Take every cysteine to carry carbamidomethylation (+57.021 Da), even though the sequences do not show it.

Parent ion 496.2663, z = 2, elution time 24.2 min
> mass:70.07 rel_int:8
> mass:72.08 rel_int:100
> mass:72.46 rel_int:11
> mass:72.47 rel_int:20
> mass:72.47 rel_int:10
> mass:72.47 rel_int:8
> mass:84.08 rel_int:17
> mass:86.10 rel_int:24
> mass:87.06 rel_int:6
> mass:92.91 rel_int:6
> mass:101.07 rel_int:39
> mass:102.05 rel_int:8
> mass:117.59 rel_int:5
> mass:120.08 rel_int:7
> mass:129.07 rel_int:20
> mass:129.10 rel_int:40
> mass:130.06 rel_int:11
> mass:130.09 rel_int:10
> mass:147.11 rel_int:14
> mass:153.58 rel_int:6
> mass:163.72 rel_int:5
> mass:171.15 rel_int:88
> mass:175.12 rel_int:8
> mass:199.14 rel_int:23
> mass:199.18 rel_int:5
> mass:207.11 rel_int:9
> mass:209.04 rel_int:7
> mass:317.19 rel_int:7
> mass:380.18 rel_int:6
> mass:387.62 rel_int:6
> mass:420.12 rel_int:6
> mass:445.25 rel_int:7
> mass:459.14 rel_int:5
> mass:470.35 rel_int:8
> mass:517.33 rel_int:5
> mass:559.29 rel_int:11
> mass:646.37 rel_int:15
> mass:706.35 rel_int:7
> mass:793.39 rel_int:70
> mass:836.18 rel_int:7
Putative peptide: VVSFNQAAR
Reliability: 0.99
Calculated mass: 990.5247 Da
Mass error: -6.7 ppm
Share of listed intensity explained: 55%
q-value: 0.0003
Species: Nitrospira moscoviensis
Precursor neutral mass: 990.518 Da
Order not shown by the fragments: none
Fragment ions:
mz,ion
72.08,V immonium
171.15,a2+
793.39,y7+
101.07,Q immonium
199.14,b2+
559.29,y5+
175.12,y1+
120.08,F immonium
445.25,y4+
317.19,y3+
706.35,y6+
87.06,N immonium

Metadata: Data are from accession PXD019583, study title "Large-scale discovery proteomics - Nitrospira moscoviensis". Species sampled: Nitrospira moscoviensis. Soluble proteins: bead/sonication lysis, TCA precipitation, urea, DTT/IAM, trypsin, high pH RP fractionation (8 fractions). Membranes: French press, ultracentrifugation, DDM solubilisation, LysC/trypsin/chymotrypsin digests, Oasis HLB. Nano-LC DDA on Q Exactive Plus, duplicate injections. Sample conditions: run type: fraction series; strain: M-1; genome: NZ_CP011801.1; material: cells; medium: NOB mineral salts medium with nitrite; setting: membrane bioreactor, steady state; extract: soluble protein fraction, high pH reversed-phase fractionated; fraction: high pH fraction 5. Proteolytic enzyme: trypsin.